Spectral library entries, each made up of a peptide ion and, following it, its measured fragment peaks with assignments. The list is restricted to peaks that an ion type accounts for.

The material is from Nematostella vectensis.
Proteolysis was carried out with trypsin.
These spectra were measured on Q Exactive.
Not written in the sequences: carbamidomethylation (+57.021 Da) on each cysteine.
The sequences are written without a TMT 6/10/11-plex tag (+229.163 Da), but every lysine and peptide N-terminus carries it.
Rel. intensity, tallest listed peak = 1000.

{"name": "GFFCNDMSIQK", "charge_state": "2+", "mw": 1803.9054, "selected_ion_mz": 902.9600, "mz_values": [101.0710, 120.0806, 133.0429, 230.1695, 259.1962, 287.1907, 376.2747, 390.1063, 406.2643, 434.2588, 486.3244, 487.3059, 504.3328, 537.1752, 553.3322, 581.3271, 617.4165, 704.4480, 713.3624, 741.3568, 827.4009, 835.4878, 855.3993, 893.9511, 894.4448, 950.5147, 970.4255, 1064.5577, 1101.4657, 1160.5035, 1170.4882, 1188.4977, 1224.5874, 1273.5874, 1283.5725, 1301.5837, 1371.6550, 1429.6394, 1518.7257], "intensity_values": [31, 61, 23, 1000, 52, 229, 476, 38, 213, 306, 24, 60, 341, 24, 119, 168, 122, 192, 75, 106, 32, 339, 101, 81, 165, 93, 567, 92, 160, 61, 69, 290, 115, 65, 60, 125, 107, 130, 50], "ion": ["imm Q", "imm F", "imm C(cam)", "whole tag", "a1", "b1", "y1", "internal CND", "a2", "b2", "y2-H2O", "y2-NH3", "y2", "internal FCND", "a3", "b3", "y3", "y4", "a4", "b4", "a5", "y5", "b5", "prec-H2O++", "prec-NH3++", "y6", "b6", "y7", "b7", "a8", "b8-H2O", "b8", "y8", "a9", "b9-H2O", "b9", "y9", "b10", "y10"]}
Match confidence: almost certain